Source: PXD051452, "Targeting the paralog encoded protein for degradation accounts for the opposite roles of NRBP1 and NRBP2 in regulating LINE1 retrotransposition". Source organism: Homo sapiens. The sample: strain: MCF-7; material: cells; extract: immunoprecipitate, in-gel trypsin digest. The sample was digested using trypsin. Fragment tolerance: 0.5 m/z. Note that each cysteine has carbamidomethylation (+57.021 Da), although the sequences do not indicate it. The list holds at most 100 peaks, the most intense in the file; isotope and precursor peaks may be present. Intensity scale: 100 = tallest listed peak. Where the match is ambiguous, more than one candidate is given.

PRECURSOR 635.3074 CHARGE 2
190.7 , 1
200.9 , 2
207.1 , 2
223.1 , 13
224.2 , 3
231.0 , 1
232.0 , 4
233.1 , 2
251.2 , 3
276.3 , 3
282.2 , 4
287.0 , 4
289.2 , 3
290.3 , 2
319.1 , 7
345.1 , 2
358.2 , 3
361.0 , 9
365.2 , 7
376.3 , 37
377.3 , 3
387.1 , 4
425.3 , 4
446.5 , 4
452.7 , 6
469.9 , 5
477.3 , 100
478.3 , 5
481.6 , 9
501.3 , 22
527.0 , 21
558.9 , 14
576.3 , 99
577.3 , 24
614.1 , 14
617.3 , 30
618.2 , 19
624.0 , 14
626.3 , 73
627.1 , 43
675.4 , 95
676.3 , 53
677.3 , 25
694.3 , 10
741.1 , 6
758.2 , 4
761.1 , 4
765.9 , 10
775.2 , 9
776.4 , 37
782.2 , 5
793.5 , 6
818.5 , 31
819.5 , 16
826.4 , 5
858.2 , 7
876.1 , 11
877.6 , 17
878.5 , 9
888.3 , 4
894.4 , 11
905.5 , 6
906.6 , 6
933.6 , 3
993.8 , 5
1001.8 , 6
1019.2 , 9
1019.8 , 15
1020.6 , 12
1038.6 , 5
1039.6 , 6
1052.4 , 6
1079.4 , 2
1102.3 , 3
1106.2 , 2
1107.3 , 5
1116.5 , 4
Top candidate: YSNSE[+14.0157]VVTGSGR
Probability correct: 0.90
Monoisotopic mass: 1268.5997 Da | Mass error: +0.4 ppm | Matched intensity: 59% | Cleavages seen: 9 of 11 | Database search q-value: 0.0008 | Protein match: Cytoplasmic FMR1-interacting protein 1 (CYFIP1, Q7L576) | Protein's organism: Homo sapiens | Observed mass: 1268.600 Da | Residues whose order the peaks leave open: Y1-S2, G11-R12
Ions assigned: y5+ 477.3; y6+ 576.3; y7+ 675.4; precursor-H2O++ 626.3; y7+ iso1 676.3; y4+ 376.3; b7-NH3+ 776.4; y8+ 818.5; y10-H2O++ 501.3; y8+ iso1 819.5; a2+ 223.1; b8+ 894.4; b6+ 694.3; b3+ 365.2; y3+ 319.1; y9+ 905.5; b7+ 793.5; y5+ iso1 478.3; b10+ 1038.6; b9-H2O+ 933.6; y4+ iso1 377.3; y4-H2O+ 358.2; b2+ 251.2